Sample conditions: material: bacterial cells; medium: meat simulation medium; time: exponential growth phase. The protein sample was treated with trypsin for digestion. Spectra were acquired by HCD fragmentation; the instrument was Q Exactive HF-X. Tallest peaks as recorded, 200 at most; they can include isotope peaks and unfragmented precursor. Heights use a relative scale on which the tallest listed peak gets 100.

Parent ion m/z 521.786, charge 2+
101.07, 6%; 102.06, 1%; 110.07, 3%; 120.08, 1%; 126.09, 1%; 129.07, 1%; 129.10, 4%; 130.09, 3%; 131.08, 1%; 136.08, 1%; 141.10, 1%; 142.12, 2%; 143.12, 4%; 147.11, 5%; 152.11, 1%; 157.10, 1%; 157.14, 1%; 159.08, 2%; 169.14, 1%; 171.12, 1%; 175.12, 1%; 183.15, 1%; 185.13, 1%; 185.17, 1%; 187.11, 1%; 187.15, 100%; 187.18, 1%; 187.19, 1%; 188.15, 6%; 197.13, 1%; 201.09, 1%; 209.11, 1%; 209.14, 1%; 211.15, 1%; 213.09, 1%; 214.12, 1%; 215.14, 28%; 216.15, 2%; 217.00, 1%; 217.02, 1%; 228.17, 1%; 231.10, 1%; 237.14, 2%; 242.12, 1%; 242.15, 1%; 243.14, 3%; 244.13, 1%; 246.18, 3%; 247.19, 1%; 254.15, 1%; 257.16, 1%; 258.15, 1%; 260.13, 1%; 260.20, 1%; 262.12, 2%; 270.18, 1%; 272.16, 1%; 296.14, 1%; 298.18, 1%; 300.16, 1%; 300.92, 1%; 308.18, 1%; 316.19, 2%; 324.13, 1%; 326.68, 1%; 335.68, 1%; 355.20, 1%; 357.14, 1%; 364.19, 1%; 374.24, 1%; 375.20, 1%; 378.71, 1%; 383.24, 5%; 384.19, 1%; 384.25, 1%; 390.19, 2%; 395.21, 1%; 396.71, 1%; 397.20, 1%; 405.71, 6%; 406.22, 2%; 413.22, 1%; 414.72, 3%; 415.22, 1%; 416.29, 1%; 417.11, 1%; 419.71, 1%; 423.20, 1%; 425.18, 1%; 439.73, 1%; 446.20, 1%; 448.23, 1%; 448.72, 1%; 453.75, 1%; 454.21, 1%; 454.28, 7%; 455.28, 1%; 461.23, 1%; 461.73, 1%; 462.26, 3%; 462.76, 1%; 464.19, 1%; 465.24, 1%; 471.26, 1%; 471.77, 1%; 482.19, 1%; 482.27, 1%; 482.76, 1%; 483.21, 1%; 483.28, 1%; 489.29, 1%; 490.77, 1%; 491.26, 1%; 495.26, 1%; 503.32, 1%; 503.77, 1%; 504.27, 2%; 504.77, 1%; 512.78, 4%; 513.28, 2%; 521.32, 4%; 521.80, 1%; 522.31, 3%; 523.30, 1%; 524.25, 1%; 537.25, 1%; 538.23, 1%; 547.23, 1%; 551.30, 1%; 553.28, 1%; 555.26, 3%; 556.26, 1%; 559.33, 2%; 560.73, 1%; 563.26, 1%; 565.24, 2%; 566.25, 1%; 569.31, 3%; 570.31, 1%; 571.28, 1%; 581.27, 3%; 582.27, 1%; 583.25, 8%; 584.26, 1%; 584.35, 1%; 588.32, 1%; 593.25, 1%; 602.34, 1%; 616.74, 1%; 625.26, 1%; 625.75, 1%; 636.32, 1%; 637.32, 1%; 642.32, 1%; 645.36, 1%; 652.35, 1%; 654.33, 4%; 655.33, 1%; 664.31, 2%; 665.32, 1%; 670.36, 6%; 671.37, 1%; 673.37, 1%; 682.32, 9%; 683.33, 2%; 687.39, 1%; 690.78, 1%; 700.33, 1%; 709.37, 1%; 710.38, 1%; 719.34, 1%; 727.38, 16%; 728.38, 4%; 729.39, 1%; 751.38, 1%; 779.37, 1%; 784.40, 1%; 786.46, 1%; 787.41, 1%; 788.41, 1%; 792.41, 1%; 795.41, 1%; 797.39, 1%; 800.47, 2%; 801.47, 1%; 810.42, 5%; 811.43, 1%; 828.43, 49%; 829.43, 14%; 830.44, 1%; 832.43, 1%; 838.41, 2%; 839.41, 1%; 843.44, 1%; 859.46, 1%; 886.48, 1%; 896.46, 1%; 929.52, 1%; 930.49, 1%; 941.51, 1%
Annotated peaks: 110.07 [imm(H)], 129.10 [y1-18], 130.09 [y1-17], 131.08 [TG-28 internal], 147.11 [y1], 159.08 [TG internal], 187.15 [a2], 188.15 [a2+i], 197.13 [b2-18], 209.11 [AH internal], 209.14 [HV-28 internal], 215.14 [b2], 216.15 [b2+i], 228.17 [y2-18], 237.14 [HV internal], 242.12 [TGT-18 internal], 246.18 [y2], 247.19 [y2+i], 254.15 [LTG-18 internal], 260.13 [TGT internal], 272.16 [LTG internal], 298.18 [b3-18], 308.18 [AHV internal], 316.19 [b3], 324.13 [DAH internal], 326.68 [y6-18^2], 335.68 [y6^2], 355.20 [b4-18], 364.19 [y7^2], 383.24 [y3], 384.25 [y3+i], 390.19 [b8-18^2], 405.71 [y8-18^2], 406.22 [y8-18^2+i], 414.72 [y8^2], 415.22 [y8^2+i], 423.20 [DAHV internal], 425.18 [TDAH internal], 439.73 [b9-18^2], 454.28 [y4], 455.28 [y4+i], 462.26 [y9-18^2], 462.76 [y9-18^2+i], 471.26 [y9^2], 471.77 [y9^2+i], 512.78 [precursor-18^2], 513.28 [precursor-18^2+i], 551.30 [y5-18], 569.31 [y5], 570.31 [y5+i], 571.28 [b6-18], 642.32 [b7-18], 652.35 [y6-18], 670.36 [y6], 671.37 [y6+i], 709.37 [y7-18], 710.38 [y7-18+i], 727.38 [y7], 728.38 [y7+i], 729.39 [y7+2i], 779.37 [b8-18], 797.39 [b8], 810.42 [y8-18], 811.43 [y8-18+i], 828.43 [y8], 829.43 [y8+i], 830.44 [y8+2i], 896.46 [b9], 941.51 [y9]
Match: TLTGTDAHVK (confidence 99%)
Mods: none; Calculated mass: 1041.5455 Da; Intensity explained: 71%; Peptide ends: one end was not made by the enzyme; Order taken from the database: none